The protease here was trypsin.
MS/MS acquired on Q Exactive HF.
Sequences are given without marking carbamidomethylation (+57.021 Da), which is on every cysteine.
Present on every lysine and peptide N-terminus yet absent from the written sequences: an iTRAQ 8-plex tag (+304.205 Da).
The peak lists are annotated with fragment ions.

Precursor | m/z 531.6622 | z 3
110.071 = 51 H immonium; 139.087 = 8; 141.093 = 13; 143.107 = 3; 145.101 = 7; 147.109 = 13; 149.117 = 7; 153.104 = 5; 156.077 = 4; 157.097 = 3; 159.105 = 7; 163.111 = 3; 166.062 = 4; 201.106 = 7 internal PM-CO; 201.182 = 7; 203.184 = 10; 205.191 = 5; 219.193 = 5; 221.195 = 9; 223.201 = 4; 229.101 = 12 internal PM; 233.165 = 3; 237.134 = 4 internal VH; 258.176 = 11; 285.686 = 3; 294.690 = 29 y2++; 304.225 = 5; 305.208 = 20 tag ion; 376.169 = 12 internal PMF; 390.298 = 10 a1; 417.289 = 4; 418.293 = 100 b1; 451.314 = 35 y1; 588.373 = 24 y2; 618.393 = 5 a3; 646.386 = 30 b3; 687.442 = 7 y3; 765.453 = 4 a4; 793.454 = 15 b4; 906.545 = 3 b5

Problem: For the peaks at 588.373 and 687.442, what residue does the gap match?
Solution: The spacing of 99.069 matches valine (V), whose residue mass is 99.068.

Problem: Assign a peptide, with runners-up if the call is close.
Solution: IPMFIVHK
Confidence: 0.99

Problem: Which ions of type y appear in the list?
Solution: y1, y2 and y3.

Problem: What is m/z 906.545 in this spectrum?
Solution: m/z 906.545 is assigned as b5, that is, the first 5 residues (IPMFI), charge 1+.

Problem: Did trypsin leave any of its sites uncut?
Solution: The peptide contains none.

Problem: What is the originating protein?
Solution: Prolyl endopeptidase (PREP, A0A452F9B9), residues 467 to 474 (not unique: other genes encoding it, 2).